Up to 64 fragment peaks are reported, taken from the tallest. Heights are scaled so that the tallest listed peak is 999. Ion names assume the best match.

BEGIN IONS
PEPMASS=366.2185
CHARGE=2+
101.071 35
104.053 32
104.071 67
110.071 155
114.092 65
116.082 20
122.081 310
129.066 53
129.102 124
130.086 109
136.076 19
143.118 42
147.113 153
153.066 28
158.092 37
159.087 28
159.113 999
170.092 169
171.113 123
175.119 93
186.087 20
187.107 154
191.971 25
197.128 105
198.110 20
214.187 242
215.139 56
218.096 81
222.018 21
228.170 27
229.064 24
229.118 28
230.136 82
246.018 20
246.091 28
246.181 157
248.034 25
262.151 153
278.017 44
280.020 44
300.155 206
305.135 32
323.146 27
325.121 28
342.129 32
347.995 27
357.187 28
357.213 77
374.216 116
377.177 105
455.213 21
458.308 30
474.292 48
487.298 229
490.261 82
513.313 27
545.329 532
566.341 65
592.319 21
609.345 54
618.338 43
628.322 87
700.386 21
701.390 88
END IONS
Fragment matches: y1-H2O 129.102; y1-NH3 130.086; y1 147.113; a2 159.113; b2 187.107; y2-H2O 228.170; y2 246.181; int AVE 300.155; b4 357.213; y4 474.292; y5 545.329
Candidate peptides:
  SVAVEVK (fairly high, 95%)
Molecular formula: C32H58N8O11
Monoisotopic mass: 730.4225 Da
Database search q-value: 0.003
Species: Synechocystis sp.
Order not fixed by the main ion series: S1-V2

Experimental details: organism=Synechocystis sp. PCC 6803. High-density culture, rhamnose induction 24 h, bead lysis, DDM solubilisation, anti-FLAG M2 co-IP, FLAG peptide elution; Lys-C/trypsin digestion, StageTip cleanup; EASY-nLC 1200 C18 36 min gradient, Q Exactive HF DDA top7 HCD. The protease used was trypsin. Instrument of acquisition: Q Exactive HF. Note that fragments of known charge are reported as if singly charged.